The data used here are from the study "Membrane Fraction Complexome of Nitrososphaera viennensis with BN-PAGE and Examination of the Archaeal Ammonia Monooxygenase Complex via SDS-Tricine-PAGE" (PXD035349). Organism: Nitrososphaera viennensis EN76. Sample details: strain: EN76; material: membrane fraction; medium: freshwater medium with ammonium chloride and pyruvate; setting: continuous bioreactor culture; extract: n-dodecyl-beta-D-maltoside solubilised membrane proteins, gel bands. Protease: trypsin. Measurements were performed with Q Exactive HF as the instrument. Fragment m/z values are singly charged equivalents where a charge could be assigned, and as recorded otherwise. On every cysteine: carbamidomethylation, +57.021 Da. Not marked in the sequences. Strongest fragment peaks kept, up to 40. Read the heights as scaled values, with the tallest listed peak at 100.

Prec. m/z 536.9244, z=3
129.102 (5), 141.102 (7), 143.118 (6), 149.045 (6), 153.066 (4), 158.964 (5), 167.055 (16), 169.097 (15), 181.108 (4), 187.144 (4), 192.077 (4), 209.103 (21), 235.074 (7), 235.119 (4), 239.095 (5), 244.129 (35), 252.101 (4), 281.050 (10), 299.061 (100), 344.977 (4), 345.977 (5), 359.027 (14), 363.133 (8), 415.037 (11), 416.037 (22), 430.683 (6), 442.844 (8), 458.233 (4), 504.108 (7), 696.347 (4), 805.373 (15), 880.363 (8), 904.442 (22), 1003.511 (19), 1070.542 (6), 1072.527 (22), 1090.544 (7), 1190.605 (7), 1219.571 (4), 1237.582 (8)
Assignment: AHPHTW(+3.99)AVVSM(+15.99)QPAG
Posterior probability: 85%
PTMs: oxidation to kynurenine on W6 and oxidation on M11; Theoretical neutral mass: 1607.7515 Da; Precursor error: -0.1 ppm; Matched intensity: 36%; Bond coverage: 7 of 14; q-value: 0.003; Protein: Putative sensor protein (NVIE_001950, A0A060HFL5); Residues: 265-279; Organism: Nitrososphaera viennensis; Measured neutral mass: 1607.751 Da
Fragment matches: a2 181.108, b2 209.103, y3 244.129, int(SM(+15.99)Q) 363.133, int(PHTW(+3.99)AV) 696.347, b7 805.373, b8 904.442, b9 1003.511, b10-H2O 1072.527, b10 1090.544, b11-H2O 1219.571, b11 1237.582